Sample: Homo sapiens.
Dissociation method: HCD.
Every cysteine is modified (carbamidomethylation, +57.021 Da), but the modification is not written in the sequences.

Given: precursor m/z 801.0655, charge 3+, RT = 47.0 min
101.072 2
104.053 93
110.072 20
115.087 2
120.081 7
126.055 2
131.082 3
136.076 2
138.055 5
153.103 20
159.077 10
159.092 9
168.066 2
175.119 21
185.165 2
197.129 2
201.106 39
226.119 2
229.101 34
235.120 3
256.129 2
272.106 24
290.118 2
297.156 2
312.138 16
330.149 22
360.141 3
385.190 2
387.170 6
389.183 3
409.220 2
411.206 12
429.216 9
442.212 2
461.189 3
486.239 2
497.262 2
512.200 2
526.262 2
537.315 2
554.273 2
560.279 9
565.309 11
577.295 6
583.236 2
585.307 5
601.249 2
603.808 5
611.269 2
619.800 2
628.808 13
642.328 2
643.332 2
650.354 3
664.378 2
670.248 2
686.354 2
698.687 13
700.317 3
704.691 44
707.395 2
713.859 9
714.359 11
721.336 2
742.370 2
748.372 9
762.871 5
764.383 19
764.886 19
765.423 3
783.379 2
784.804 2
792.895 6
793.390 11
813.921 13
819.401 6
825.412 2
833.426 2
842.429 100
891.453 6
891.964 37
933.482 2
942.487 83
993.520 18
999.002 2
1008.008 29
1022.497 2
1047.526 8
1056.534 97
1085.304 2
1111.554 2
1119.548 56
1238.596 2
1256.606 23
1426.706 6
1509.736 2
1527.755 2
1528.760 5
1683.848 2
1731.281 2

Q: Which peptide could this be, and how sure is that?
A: {"ASMPMTVGVTGIHPMNSISSLDR": "secure"}

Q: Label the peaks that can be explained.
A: 842.429 (y16^2+), 104.053 (immonium M), 942.487 (y18^2+), 1119.548 (y10), 704.691 (y20^3+), 201.106 (MP-CO internal), 891.964 (y17^2+), 229.101 (MP internal), 1008.008 (y19^2+), 272.106 (b3-H2O), 1256.606 (y11), 330.149 (PMT internal), 175.119 (y1), 110.072 (immonium H), 764.886 (y14^2+ isotope), 764.383 (y14^2+), 312.138 (PMT-H2O internal), 628.808 (y11^2+), 813.921 (y15^2+), 714.359 (y13^2+ isotope), 159.077 (b2), 713.859 (y13^2+), 560.279 (y10^2+), 748.372 (y21^3+), 429.216 (PMTV internal), 387.170 (b4), 577.295 (y5), 891.453 (y8), 1426.706 (y13), 585.307 (PMTVGV internal), 360.141 (MPM internal), 700.317 (b7-H2O), 461.189 (MPMT internal), 131.082 (a2), 389.183 (MTVG internal), 235.120 (HP internal), 1527.755 (y14), 619.800 (y11-H2O^2+), 601.249 (b6-H2O), 999.002 (y19-H2O^2+), 1022.497 (y9), 409.220 (TGIH internal), 486.239 (PMTVG internal), 933.482 (y18-H2O^2+), 1683.848 (y16), 1238.596 (y11-H2O), 833.426 (y16-H2O^2+), 290.118 (b3)